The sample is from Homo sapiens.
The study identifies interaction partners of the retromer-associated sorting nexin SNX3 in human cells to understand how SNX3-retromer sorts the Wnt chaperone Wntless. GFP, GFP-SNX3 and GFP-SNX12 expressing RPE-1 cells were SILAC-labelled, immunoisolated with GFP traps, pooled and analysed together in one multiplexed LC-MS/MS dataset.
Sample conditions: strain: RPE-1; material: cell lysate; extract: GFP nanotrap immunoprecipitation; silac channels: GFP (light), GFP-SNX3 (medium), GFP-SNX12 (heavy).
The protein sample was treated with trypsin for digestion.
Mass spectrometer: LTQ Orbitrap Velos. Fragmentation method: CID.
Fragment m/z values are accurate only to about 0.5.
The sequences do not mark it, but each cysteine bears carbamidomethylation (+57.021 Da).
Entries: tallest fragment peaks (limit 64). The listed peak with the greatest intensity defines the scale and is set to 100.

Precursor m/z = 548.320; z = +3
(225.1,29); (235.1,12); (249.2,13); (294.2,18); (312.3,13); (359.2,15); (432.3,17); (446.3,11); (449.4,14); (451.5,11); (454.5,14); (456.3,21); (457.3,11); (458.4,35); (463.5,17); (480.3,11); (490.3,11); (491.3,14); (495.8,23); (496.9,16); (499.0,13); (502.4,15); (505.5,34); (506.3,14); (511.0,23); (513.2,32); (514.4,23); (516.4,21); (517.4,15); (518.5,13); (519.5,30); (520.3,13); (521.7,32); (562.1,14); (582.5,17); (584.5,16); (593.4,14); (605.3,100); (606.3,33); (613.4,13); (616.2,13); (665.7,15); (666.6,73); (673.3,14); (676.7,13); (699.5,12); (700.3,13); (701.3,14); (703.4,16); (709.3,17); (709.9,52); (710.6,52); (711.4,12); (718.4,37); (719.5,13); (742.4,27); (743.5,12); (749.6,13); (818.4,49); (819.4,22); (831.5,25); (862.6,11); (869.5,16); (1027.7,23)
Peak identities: 225.1 b2; 294.2 b3-H2O; 359.2 y3; 454.5 b9-H2O^2; 458.4 y4; 463.5 b9^2; 480.3 b5; 505.5 y9-H2O^2; 511.0 b10-H2O^2; 519.5 y14^3; 582.5 y10^2; 593.4 b11^2; 605.3 y5; 606.3 y5+i; 666.6 y12^2; 709.9 y13^2; 718.4 y6; 719.5 y6+i; 831.5 y7; 1027.7 y9
Interpretation: SHSPAK[Label:13C(6)15N(2)]PVLIFVSSR[Label:13C(6)15N(4)]
Certainty: 0.99
Also possible: nothing close
Modified residues: a heavy SILAC label on K6 and a heavy SILAC label on R15
Monoisotopic mass: 1641.9321 Da
Matched intensity: 44%
Backbone bonds with an ion: 10 of 14
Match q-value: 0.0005
Protein's organism: Homo sapiens